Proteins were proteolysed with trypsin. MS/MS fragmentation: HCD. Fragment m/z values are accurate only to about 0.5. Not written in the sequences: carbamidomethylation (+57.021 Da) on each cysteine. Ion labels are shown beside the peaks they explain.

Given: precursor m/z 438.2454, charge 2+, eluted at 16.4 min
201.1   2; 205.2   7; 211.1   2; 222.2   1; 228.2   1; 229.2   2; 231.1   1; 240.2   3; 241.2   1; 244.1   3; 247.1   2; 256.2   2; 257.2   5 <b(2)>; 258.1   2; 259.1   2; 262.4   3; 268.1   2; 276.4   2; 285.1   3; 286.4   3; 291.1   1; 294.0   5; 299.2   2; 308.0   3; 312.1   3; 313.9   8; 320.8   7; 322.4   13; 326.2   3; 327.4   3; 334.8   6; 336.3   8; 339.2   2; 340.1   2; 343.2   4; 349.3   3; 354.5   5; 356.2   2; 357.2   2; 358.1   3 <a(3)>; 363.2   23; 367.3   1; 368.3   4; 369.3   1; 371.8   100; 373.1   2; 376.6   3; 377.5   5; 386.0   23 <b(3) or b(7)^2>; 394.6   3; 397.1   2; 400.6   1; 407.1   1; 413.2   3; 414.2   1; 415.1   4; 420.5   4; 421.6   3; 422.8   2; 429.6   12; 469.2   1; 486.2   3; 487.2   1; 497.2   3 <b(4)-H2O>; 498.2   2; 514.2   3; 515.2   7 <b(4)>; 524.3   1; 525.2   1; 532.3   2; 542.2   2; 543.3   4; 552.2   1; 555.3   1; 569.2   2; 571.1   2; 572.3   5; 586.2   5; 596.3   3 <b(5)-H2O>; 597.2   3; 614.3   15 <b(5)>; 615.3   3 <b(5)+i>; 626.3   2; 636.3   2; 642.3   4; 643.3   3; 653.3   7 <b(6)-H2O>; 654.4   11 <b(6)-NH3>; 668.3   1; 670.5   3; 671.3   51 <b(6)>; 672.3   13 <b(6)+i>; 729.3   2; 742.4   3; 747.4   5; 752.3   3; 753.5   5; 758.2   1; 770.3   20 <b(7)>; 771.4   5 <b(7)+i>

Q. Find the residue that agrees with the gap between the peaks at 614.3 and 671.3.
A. With a residue mass of 57.0, glycine (G) matches the gap of 57.0.

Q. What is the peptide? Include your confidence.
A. KKEEVGVS
Confidence in the match: 0.99